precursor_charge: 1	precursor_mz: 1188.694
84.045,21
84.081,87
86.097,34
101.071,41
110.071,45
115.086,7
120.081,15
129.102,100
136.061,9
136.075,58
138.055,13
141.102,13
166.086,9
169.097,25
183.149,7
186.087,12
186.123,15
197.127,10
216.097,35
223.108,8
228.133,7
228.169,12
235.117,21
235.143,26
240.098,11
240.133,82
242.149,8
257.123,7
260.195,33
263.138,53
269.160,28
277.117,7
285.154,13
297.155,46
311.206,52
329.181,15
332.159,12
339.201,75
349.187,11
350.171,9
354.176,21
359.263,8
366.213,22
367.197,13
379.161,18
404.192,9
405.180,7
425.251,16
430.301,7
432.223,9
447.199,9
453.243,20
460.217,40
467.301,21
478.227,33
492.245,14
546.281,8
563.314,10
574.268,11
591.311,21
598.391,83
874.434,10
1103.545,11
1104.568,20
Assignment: VYSQIPAAVKL (confidence 0.99)
Matched intensity: 48%
Bond coverage: 7 of 10
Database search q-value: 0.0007
Protein match: E3 ubiquitin-protein ligase UBR5 (UBR5, O95071)
Species: Homo sapiens
Residues whose order the peaks leave open: V1-Y2, P6-A7, K10-L11
Matched peaks:
84.045 → Imm-Q-NH3
84.081 → Imm-K-NH3
86.097 → Imm-L/I
101.071 → Imm-Q
136.075 → Imm-Y
235.143 → a2
240.133 → internal-PAA
242.149 → internal-AAV
260.195 → y2
263.138 → b2
329.181 → internal-SQI
339.201 → internal-QIP
350.171 → b3
359.263 → y3
379.161 → internal-YSQ
430.301 → y4
478.227 → b4
492.245 → internal-YSQI
563.314 → a5
591.311 → b5
598.391 → y6

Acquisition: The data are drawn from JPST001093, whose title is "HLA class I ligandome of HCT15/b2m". The specimen is from Homo sapiens. Digestion: none; peptides measured without protease treatment. Mass spectrometer used: Q Exactive.